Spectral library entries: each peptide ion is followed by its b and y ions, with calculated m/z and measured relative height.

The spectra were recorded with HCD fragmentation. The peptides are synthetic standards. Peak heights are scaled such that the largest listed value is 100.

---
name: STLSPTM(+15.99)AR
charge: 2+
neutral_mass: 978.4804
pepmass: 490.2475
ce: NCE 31
mz_array: [591.292, 678.324, 296.150, 791.408, 189.087, 389.203, 339.666, 494.239, 302.171, 175.119, 393.191, 246.156]
intensity_array: [100.0, 79.0, 43.0, 33.0, 26.0, 9.0, 8.0, 7.0, 6.0, 4.0, 3.0, 2.0]
label: ["y5", "y6", "y5^2", "y7", "b2", "b4", "y6^2", "y4", "b3", "y1", "y3", "y2"]

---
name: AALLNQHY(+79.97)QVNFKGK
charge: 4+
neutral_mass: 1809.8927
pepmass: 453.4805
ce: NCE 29
mz_array: [721.832, 778.375, 519.252, 143.081, 593.341, 556.947, 600.782, 481.557, 204.134, 147.113, 479.298, 332.229, 692.409, 256.166, 1063.497, 532.252, 820.468, 1200.556]
intensity_array: [100.0, 99.0, 42.0, 38.0, 32.0, 28.0, 27.0, 21.0, 20.0, 18.0, 17.0, 14.0, 12.0, 8.0, 7.0, 4.0, 4.0, 3.0]
label: ["y11^2", "y12^2", "y12^3", "b2", "y5", "y13^3", "y9^2", "y11^3", "y2", "y1", "y4", "y3", "y6", "b3", "y8", "y8^2", "y7", "y9"]

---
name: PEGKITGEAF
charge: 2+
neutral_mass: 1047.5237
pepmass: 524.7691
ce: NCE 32
mz_array: [166.086, 237.123, 442.230, 822.436, 951.478, 227.103, 812.415, 883.452, 412.219, 406.711, 626.351, 683.372, 284.124, 342.190, 637.319]
intensity_array: [100.0, 45.0, 41.0, 31.0, 30.0, 28.0, 27.0, 26.0, 20.0, 19.0, 10.0, 6.0, 5.0, 5.0, 4.0]
label: ["y1", "y2", "b9^2", "y8", "y9", "b2", "b8", "b9", "b4", "b8^2", "b6", "b7", "b3", "b7^2", "y6"]

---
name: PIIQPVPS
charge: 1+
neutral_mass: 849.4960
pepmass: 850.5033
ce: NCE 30
mz_array: [452.287, 203.103, 211.144, 324.228, 648.408, 549.340, 399.224, 527.282, 302.171, 745.461]
intensity_array: [100.0, 94.0, 66.0, 50.0, 49.0, 32.0, 23.0, 9.0, 5.0, 2.0]
label: ["b4", "y2", "b2", "b3", "b6", "b5", "y4", "y5", "y3", "b7"]

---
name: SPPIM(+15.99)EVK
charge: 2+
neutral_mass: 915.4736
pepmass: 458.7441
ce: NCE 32
mz_array: [732.396, 415.228, 185.092, 366.702, 246.181, 522.259, 635.343, 147.113, 282.145, 375.224, 829.449, 395.229, 671.307]
intensity_array: [100.0, 45.0, 37.0, 17.0, 11.0, 11.0, 8.0, 7.0, 2.0, 2.0, 2.0, 1.0, 1.0]
label: ["y6", "y7^2", "b2", "y6^2", "y2", "y4", "y5", "y1", "b3", "y3", "y7", "b4", "b6"]

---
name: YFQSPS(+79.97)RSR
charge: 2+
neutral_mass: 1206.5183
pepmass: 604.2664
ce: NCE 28
mz_array: [769.335, 682.303, 311.139, 418.252, 439.198, 526.230, 897.394, 175.119, 262.151, 449.201, 385.171]
intensity_array: [100.0, 91.0, 90.0, 88.0, 79.0, 71.0, 71.0, 51.0, 47.0, 45.0, 30.0]
label: ["y6", "y5", "b2", "y3", "b3", "b4", "y7", "y1", "y2", "y7^2", "y6^2"]

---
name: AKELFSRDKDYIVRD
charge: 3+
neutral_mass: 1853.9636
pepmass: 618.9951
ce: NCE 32
mz_array: [828.423, 763.902, 707.360, 665.362, 200.139, 329.182, 633.826, 780.389, 908.484, 892.471, 590.309, 595.812, 134.045, 389.214, 442.266, 502.298, 538.298, 1023.511, 454.745, 947.495]
intensity_array: [100.0, 44.0, 28.0, 16.0, 14.0, 7.0, 7.0, 6.0, 5.0, 4.0, 3.0, 3.0, 2.0, 2.0, 2.0, 2.0, 2.0, 2.0, 1.0, 1.0]
label: ["y13^2", "y12^2", "y11^2", "y5", "b2", "b3", "y10^2", "y6", "y7", "y14^2", "y9^2", "b10^2", "y1", "y3", "b4", "y4", "b9^2", "y8", "y7^2", "b8"]

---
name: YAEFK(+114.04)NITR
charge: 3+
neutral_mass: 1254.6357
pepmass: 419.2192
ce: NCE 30
mz_array: [503.294, 276.167, 389.251, 235.108, 175.119, 364.150, 446.754, 745.432, 892.500, 373.219, 753.357, 511.219, 546.793, 195.129]
intensity_array: [100.0, 89.0, 48.0, 41.0, 24.0, 22.0, 21.0, 21.0, 18.0, 6.0, 5.0, 4.0, 3.0, 2.0]
label: ["y4", "y2", "y3", "b2", "y1", "b3", "y6^2", "y5", "y6", "y5^2", "b5", "b4", "y8^2", "y3^2"]

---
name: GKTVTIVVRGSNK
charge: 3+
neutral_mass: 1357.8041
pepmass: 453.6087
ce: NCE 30
mz_array: [587.351, 186.124, 487.287, 973.579, 147.113, 536.827, 759.447, 872.531, 660.379, 436.769, 380.227, 287.171, 561.310, 606.857, 405.209, 386.240, 131.081, 261.156, 600.372]
intensity_array: [100.0, 85.0, 85.0, 55.0, 51.0, 49.0, 45.0, 24.0, 22.0, 15.0, 10.0, 9.0, 9.0, 8.0, 6.0, 5.0, 4.0, 4.0, 4.0]
label: ["y11^2", "b2", "b5", "y9", "y1", "y10^2", "y7", "y8", "y6", "y8^2", "y7^2", "b3", "y5", "b12^2", "y4", "b4", "y2^2", "y2", "b6"]